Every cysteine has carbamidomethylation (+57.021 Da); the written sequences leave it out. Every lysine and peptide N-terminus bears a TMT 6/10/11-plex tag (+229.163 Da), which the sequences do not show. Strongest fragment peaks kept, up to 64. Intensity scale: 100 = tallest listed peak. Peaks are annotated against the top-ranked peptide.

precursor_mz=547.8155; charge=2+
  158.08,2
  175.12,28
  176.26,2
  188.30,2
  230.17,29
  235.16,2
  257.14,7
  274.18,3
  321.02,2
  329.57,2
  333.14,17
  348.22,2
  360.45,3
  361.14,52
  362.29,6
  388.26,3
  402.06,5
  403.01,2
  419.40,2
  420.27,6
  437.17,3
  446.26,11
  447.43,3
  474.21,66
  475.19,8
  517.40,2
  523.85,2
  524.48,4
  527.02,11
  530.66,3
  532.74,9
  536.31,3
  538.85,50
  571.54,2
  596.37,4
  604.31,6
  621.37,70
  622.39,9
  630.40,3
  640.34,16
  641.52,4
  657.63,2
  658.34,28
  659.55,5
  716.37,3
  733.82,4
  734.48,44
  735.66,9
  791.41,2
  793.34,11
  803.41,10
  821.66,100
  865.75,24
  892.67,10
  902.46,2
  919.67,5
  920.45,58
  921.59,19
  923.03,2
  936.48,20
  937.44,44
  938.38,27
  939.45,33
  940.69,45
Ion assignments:
| m/z | ion |
|---|---|
| 175.12 | y1 |
| 274.18 | y2 |
| 437.17 | y3 |
| 621.37 | y5 |
| 734.48 | y6 |
| 361.14 | b1 |
| 474.21 | b2 |
| 658.34 | b4 |
| 821.66 | b5 |
| 920.45 | b6 |
| 158.08 | y1-NH3 |
| 257.14 | y2-NH3 |
| 420.27 | y3-NH3 |
| 604.31 | y5-NH3 |
| 716.37 | y6-H2O |
| 640.34 | b4-H2O |
| 803.41 | b5-H2O |
| 902.46 | b6-H2O |
| 333.14 | a1 |
| 446.26 | a2 |
| 630.40 | a4 |
| 793.34 | a5 |
| 538.85 | precursor-H2O²⁺ |
| 362.29 | b1+i |
| 475.19 | b2+i |
| 622.39 | y5+i |
| 641.52 | b4-H2O+i |
| 735.66 | y6+i |
| 921.59 | b6+i |
Candidates, best first: {"MLPSYVR": "99%"}
PTMs: only the fixed ones; Chemical formula: C47[13C]4H84N11[15N]O12S; Monoisotopic mass: 1093.6157 Da; Mass error: +0.7 ppm; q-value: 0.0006; Protein: Hexokinase-1 (Hk1, P17710); Measured neutral mass: 1093.616 Da; Order not shown by the fragments: P3-S4

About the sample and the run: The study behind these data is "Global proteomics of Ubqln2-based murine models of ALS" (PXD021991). The study's record names Homo sapiens and Mus musculus. Sample details: material: hippocampus; tmt channels: Ubqln2 knockout and wild type littermates mixed; method: TMT10-plex SPS-MS3, Orbitrap Fusion; fraction: 2. Proteins were subjected to digestion with trypsin. Method used for fragmentation: CID. Low-resolution MS/MS; allow 0.5 m/z on fragment masses.